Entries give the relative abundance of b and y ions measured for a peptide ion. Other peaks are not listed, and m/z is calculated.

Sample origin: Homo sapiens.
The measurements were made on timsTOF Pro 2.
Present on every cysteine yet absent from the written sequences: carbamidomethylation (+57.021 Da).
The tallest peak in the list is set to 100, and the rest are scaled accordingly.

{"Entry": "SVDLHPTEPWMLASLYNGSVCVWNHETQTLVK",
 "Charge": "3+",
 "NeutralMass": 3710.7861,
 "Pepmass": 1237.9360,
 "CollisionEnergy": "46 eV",
 "mz": [302.1347,552.2776,739.3608,782.8768,879.4207,1514.7421],
 "i": [57,100,56,59,94,19],
 "ann": ["b(3)","b(5)","b(13)^2","b(14)^2","b(8)","y(12)"]}

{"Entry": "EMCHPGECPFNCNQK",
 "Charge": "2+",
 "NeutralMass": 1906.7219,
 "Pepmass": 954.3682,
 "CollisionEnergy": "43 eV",
 "mz": [549.2449,558.1799,663.2879,841.2968,907.4091,1001.3274,1647.6461],
 "i": [96,100,46,68,77,56,37],
 "ann": ["y(4)","b(4)","y(5)","b(7)","y(7)","b(8)","y(13)"]}

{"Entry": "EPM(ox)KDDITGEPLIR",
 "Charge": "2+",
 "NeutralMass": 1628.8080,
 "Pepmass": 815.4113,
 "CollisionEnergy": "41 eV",
 "mz": [498.3398,627.3824,684.4039,785.4516,898.5356,946.4186,1013.5626,1128.5895],
 "i": [64,46,100,58,57,26,35,74],
 "ann": ["y(4)","y(5)","y(6)","y(7)","y(8)","b(8)","y(9)","y(10)"]}

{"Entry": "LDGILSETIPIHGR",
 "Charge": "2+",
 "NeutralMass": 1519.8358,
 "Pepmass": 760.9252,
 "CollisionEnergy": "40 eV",
 "mz": [286.1397,369.1993,399.2238,512.3079,579.3362,599.3399,692.4202,728.3825,793.4679,922.5105,1009.5425,1122.6266,1235.7107,1289.7100,1292.7321,1407.7590],
 "i": [74,34,93,20,100,57,34,22,61,35,76,17,22,20,13,9],
 "ann": ["b(3)","y(3)","b(4)","b(5)","y(5)","b(6)","y(6)","b(7)","y(7)","y(8)","y(9)","y(10)","y(11)","b(12)","y(12)","y(13)"]}

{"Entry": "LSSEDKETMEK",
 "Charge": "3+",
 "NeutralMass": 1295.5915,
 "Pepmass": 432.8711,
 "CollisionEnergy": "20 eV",
 "mz": [383.1942,508.2436,548.7450,592.2610,637.2861,880.4081,1096.4827],
 "i": [40,30,100,60,21,32,17],
 "ann": ["y(6)^2","y(4)","y(9)^2","y(10)^2","y(5)","y(7)","y(9)"]}

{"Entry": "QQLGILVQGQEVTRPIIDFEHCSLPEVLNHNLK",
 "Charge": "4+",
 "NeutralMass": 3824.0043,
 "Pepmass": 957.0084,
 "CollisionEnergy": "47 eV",
 "mz": [257.1244,374.2398,427.2299,511.2987,532.2984,540.3140,625.3416,653.3981,712.3718,780.9012,824.4625,837.4941,845.4225,918.9567,966.5367,1063.5895,1065.6051,1380.7106,1423.7362,1537.2798],
 "i": [26,40,65,57,41,34,23,24,29,56,27,48,100,50,30,41,29,40,30,56],
 "ann": ["b(2)","y(3)","b(4)","y(4)","y(9)^2","b(5)","y(5)","b(6)","y(12)^2","y(13)^2","b(15)^2","y(7)","y(14)^2","y(15)^2","y(8)","y(9)","b(10)","y(23)^2","y(12)","y(26)^2"]}

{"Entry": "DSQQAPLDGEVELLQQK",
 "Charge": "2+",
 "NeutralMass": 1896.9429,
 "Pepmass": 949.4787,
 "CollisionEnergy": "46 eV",
 "mz": [331.1248,403.2299,459.1834,530.2205,629.3981,758.4407,857.5091,1043.5731,1140.5167,1158.6001,1368.7369],
 "i": [46,97,65,95,44,100,48,67,72,50,66],
 "ann": ["b(3)","y(3)","b(4)","b(5)","y(5)","y(6)","y(7)","y(9)","b(11)","y(10)","y(12)"]}

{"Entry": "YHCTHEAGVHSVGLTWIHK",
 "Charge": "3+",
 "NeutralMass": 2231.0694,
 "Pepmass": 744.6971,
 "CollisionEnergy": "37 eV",
 "mz": [284.1717,301.1295,397.2558,461.1602,562.2078,589.3275,640.2673,718.3122,767.4122,797.4669,825.3781,828.3093,854.4883,953.5567,956.3679,966.4809,1040.5887,1055.4364,1177.6477,1333.7375],
 "i": [15,45,45,70,58,76,38,47,38,29,100,50,62,26,27,55,54,34,32,32],
 "ann": ["y(2)","b(2)","y(3)","b(3)","b(4)","y(10)^2","b(11)^2","b(13)^2","y(14)^2","y(6)","b(15)^2","b(6)","y(7)","y(8)","b(8)","y(17)^2","y(9)","b(9)","y(10)","y(12)"]}

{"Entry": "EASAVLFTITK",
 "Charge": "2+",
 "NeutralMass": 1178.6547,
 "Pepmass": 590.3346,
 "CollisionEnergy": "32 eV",
 "mz": [288.1190,361.2445,462.2922,609.3607,722.4447,821.5131,892.5502,979.5823,1050.6194],
 "i": [100,69,27,50,41,92,29,51,18],
 "ann": ["b(3)","y(3)","y(4)","y(5)","y(6)","y(7)","y(8)","y(9)","y(10)"]}

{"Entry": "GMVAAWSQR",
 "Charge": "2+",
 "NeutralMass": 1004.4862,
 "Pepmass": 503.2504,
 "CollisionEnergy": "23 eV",
 "mz": [288.1376,359.1747,390.2096,576.2889,647.3260,703.3232,718.3631,817.4315],
 "i": [43,50,100,51,39,40,88,60],
 "ann": ["b(3)","b(4)","y(3)","y(4)","y(5)","b(7)","y(6)","y(7)"]}

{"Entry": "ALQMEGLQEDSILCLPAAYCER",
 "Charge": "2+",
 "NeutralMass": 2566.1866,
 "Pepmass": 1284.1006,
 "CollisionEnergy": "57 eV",
 "mz": [464.1922,627.2555,630.2916,698.2927,743.3756,866.3825,979.4666,1139.4972,1452.6974],
 "i": [46,52,67,100,29,29,29,63,49],
 "ann": ["y(3)","y(4)","b(6)","y(5)","b(7)","y(7)","y(8)","y(9)","y(12)"]}

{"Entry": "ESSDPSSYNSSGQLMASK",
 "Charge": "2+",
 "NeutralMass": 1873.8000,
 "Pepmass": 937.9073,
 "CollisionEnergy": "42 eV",
 "mz": [821.4186,853.3210,908.4506,1022.4935,1272.5889],
 "i": [100,35,43,63,48],
 "ann": ["y(8)","b(8)","y(9)","y(10)","y(12)"]}

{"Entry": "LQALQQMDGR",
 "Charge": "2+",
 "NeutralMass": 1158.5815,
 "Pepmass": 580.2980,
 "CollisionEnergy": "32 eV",
 "mz": [242.1499,313.1870,347.1674,478.2079,606.2664,734.3250,847.4091,918.4462,1046.5048],
 "i": [83,35,23,51,44,51,39,100,28],
 "ann": ["b(2)","b(3)","y(3)","y(4)","y(5)","y(6)","y(7)","y(8)","y(9)"]}

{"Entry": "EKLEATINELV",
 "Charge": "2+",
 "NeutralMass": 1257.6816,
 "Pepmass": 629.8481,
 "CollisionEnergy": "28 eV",
 "mz": [231.1703,360.2129,371.2289,474.2558,500.2715,571.3086,587.3399,672.3563,688.3876,759.4247,785.4404,899.4833,1001.5513,1028.5259,1129.6464,1141.6100],
 "i": [62,37,59,41,59,77,31,40,49,85,100,60,30,88,34,45],
 "ann": ["y(2)","y(3)","b(3)","y(4)","b(4)","b(5)","y(5)","b(6)","y(6)","y(7)","b(7)","b(8)","y(9)","b(9)","y(10)","b(10)"]}